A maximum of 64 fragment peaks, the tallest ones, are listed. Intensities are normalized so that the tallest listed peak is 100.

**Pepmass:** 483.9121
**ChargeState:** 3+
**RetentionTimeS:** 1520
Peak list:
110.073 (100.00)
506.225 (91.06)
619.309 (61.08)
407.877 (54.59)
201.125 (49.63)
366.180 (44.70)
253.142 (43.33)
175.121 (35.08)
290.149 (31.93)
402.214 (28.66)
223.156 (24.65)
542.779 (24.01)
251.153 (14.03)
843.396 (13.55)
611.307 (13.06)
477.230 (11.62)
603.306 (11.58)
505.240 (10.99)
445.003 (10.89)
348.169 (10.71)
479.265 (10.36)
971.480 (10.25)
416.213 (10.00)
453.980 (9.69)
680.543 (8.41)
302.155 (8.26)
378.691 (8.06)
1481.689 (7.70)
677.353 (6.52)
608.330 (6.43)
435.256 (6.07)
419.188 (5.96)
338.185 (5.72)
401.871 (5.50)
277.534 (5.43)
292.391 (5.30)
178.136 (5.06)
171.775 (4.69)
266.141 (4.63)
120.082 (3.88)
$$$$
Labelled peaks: 175.121 [y1], 290.149 [y2], 419.188 [y3], 506.225 [y4], 619.309 [y5], 378.691 [y6^2+], 843.396 [y7], 542.779 [y9^2+], 611.307 [y10^2+], 407.877 [y10^3+], 366.180 [b3], 479.265 [b4], 416.213 [b7^2+], 477.230 [y8-H2O^2+], 348.169 [b3-H2O], 201.125 [a2], 338.185 [a3], 223.156 [internal-LH-CO], 251.153 [internal-LH], 110.073 [imm. H]
Sequences that fit:
- DLHIQSHISEN[+0.9840]R: almost certain, 99%
Modifications: deamidation on N11
Elemental formula: C60H96N20O22
Matched intensity: 75%
Backbone bonds with an ion: 10 of 11
Taxon: Homo sapiens

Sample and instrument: Organism: Homo sapiens. enzyme=trypsin. Which fragmentation method? HCD.